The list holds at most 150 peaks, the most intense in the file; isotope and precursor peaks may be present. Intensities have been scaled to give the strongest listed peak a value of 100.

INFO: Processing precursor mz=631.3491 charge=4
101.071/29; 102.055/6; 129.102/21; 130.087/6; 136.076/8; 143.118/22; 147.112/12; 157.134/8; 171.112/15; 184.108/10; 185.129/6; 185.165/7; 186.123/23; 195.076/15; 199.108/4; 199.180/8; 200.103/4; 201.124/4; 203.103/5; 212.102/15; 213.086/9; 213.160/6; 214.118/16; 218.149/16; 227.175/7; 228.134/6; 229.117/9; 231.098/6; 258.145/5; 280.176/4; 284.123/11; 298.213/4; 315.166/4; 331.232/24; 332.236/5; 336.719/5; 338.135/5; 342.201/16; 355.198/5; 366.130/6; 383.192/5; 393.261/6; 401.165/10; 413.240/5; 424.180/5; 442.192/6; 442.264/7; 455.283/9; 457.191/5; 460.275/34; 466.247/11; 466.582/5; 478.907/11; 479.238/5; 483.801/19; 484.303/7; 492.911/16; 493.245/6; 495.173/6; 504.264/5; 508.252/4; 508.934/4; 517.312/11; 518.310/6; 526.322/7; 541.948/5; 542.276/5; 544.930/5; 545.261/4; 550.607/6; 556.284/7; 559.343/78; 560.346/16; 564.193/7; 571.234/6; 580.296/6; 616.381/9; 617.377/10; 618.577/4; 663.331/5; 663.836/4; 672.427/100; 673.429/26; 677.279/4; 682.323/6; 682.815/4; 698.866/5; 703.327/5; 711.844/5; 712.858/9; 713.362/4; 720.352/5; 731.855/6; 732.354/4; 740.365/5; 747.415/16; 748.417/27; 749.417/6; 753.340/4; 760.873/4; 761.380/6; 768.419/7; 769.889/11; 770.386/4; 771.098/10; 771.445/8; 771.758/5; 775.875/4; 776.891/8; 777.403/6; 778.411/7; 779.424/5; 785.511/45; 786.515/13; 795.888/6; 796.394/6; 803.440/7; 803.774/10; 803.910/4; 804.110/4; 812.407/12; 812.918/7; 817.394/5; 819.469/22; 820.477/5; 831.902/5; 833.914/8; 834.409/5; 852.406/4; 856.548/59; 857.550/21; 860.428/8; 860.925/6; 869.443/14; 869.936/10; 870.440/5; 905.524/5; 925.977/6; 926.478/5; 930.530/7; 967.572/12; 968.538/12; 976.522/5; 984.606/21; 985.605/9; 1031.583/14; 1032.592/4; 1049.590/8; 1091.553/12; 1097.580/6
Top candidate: NPTEESLKEKPDAVQALLVELAK
Certainty: 0.99
Mods: none
Elemental formula: C111H188N28O38
Monoisotopic mass: 2521.3639 Da
Precursor error: +1.3 ppm
Protein: Plasma membrane-associated cation-binding protein 1 (AXG93_4698s1220, A0A176VJD4)
Organism: Marchantia polymorpha
Measured neutral mass: 2521.367 Da
Residues whose order the peaks leave open: T3-E4, S6-A13
Fragment assignments:
| m/z | ion |
|---|---|
| 101.071 | immonium Q |
| 102.055 | immonium E |
| 129.102 | y1-H2O |
| 130.087 | y1-NH3 |
| 143.118 | int AV-CO |
| 147.112 | y1 |
| 157.134 | int AL-CO |
| 171.112 | int AV |
| 184.108 | a2 |
| 185.129 | int AL |
| 185.165 | int LV-CO |
| 195.076 | b2-NH3 |
| 199.108 | int PT |
| 199.180 | int LL-CO |
| 200.103 | int QA |
| 201.124 | y2-NH3 |
| 203.103 | int TE-CO |
| 212.102 | b2 |
| 213.086 | int PD |
| 213.160 | int LV |
| 218.149 | y2 |
| 227.175 | int LL |
| 228.134 | int VQ |
| 229.117 | int VE |
| 231.098 | int TE |
| 258.145 | int KE |
| 280.176 | y5 2+ |
| 284.123 | int PDA |
| 298.213 | int ALL |
| 331.232 | y3 |
| 332.236 | y3 13C |
| 336.719 | y6 2+ |
| 342.201 | int LVE |
| 355.198 | int EKP |
| 383.192 | int PDAV |
| 393.261 | y7 2+ |
| 413.240 | int VELA |
| 424.180 | b4-H2O |
| 442.192 | b4 |
| 442.264 | y4-H2O |
| 455.283 | int LLVE |
| 457.191 | int PTEE |
| 460.275 | y4 |
| 483.801 | y9-H2O 2+ |
| 484.303 | y9-H2O 2+ 13C |
| 556.284 | b15 3+ |
| 559.343 | y5 |
| 560.346 | y5 13C |
| 571.234 | b5 |
| 672.427 | y6 |
| 673.429 | y6 13C |
| 711.844 | b13-NH3 2+ |
| 720.352 | b13 2+ |
| 753.340 | b7-H2O |
| 761.380 | b14-NH3 2+ |
| 769.889 | b14 2+ |
| 770.386 | b14 2+ 13C |
| 771.098 | y21 3+ |
| 785.511 | y7 |
| 786.515 | y7 13C |
| 803.440 | y22 3+ |
| 803.774 | y22 3+ 13C |
| 804.110 | y22 3+ 13C2 |
| 833.914 | b15 2+ |
| 834.409 | b15 2+ 13C |
| 856.548 | y8 |
| 857.550 | y8 13C |
| 860.428 | b16-H2O 2+ |
| 860.925 | b16-H2O 2+ 13C |
| 925.977 | b17 2+ |
| 926.478 | b17 2+ 13C |
| 967.572 | y9-NH3 |
| 984.606 | y9 |
| 985.605 | y9 13C |

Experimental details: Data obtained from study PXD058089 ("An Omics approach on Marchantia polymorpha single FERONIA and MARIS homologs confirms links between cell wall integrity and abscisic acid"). The sample analysed here came from Marchantia polymorpha. Sample details: run type: fraction series; material: thallus with rhizoids; pooled conditions: Tak-1, Tak-2, Mpfer-1, Mpmri-1; extract: strong cation exchange fractionation; fraction: SCX fraction 8. For digestion, trypsin was used. MS instrument: Q Exactive Plus | fragmentation: HCD.